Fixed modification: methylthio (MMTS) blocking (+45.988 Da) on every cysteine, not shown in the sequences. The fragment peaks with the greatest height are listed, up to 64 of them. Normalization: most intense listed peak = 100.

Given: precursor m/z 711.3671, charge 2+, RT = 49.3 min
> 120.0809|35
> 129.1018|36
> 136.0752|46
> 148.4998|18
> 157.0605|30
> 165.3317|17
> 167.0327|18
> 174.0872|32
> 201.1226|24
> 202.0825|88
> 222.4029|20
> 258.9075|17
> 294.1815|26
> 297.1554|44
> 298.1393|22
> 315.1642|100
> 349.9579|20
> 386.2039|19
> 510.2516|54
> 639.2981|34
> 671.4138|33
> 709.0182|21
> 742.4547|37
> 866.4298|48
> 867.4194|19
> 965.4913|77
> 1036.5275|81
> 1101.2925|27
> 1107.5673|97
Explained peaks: 294.18: y2 +FK; 510.25: y4 +SE; 639.30: y5 +E; 866.43: y7 +NL; 965.49: y8 +V; 1036.53: y9 +A; 1107.57: y10 +A; 202.08: b2 +NS; 315.16: b3 +L; 386.20: b4 +A; 129.10: y1-H2O; 297.16: b3-H2O; 298.14: b3-NH3; 174.09: a2; 201.12: int SL; 120.08: imm(F)
Possible identities: {"NSLAAVNLESEFK": "99%"}
PTMs: none
Calculated mass: 1420.7198 Da
Error: -0.1 ppm
Explained intensity: 72%
Neutral mass: 1420.720 Da
Residues the ladder does not order: N1-S2, N7-L8, S10-E11, F12-K13

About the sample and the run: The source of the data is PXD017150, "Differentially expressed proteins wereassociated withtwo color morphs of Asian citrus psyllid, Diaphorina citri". The biological source of the sample is Diaphorina citri. The digest was prepared with trypsin. The mass spectrometer used for acquisition was Q Exactive.